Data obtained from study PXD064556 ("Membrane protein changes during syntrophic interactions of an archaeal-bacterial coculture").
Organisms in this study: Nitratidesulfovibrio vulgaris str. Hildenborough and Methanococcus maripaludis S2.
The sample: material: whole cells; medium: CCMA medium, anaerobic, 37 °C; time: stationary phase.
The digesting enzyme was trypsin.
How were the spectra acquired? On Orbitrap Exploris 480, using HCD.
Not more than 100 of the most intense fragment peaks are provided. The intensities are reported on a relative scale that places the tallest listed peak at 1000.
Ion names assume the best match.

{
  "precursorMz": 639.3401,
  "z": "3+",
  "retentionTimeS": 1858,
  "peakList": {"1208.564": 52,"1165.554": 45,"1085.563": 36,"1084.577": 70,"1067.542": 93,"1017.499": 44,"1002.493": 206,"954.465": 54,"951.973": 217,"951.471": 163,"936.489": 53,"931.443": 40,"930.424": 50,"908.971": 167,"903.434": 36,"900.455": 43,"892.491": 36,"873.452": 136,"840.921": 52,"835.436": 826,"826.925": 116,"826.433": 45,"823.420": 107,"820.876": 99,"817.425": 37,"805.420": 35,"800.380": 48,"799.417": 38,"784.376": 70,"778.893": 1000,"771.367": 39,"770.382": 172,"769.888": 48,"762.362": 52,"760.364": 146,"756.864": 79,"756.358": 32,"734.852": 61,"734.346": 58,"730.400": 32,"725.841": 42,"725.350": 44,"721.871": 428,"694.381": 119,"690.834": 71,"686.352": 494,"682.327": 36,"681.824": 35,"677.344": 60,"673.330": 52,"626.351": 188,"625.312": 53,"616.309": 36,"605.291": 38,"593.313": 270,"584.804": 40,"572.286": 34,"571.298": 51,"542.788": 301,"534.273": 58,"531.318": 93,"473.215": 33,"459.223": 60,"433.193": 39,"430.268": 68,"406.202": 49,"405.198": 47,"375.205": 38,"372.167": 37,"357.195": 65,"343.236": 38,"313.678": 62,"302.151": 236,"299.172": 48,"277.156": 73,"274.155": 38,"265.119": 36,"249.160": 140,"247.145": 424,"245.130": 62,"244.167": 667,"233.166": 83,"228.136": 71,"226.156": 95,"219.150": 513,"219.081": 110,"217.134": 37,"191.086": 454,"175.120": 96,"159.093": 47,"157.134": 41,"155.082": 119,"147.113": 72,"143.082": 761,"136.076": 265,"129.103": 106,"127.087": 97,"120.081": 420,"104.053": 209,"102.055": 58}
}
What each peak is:
| m/z | ion |
|---|---|
| 175.120 | y1 +R |
| 626.351 | y5 |
| 313.678 | y5^2 |
| 1084.577 | y9 |
| 542.788 | y9^2 |
| 593.313 | y10^2 +T |
| 686.352 | y11^2 +W |
| 721.871 | y12^2 +A |
| 778.893 | y13^2 +N |
| 835.436 | y14^2 +I |
| 908.971 | y15^2 +F |
| 247.145 | b2 +VF |
| 1067.542 | y9-17 |
| 534.273 | y9-17^2 |
| 584.804 | y10-17^2 |
| 677.344 | y11-18^2 |
| 769.888 | y13-18^2 |
| 770.382 | y13-17^2 |
| 826.433 | y14-18^2 |
| 826.925 | y14-17^2 |
| 900.455 | y15-17^2 |
| 219.150 | a2 |
| 228.136 | IN internal |
| 299.172 | INA internal |
| 372.167 | NAW internal |
| 375.205 | FIN internal |
| 459.223 | PVFD internal |
| 473.215 | NAWT internal |
| 120.081 | immonium F |
| 159.093 | immonium W |
Top candidate: VFINAWTPVFDTHGRR (0.99)
Formula: C89H130N26O22
Calculated mass: 1914.9853 Da
Precursor mass error: +6.9 ppm
Bonds covered: 9 of 15
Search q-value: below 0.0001
Measured neutral mass: 1914.998 Da
Further peaks fit a co-eluting peptide: SMGPFMPHRLPESMMEYTSVPK, 4+, precursor 638.80. Ions: y1 147.113, b2 219.081, y2 244.167, y3 343.236, y4 430.268, y5 531.318, y6 694.381, y7 823.420, y8 954.465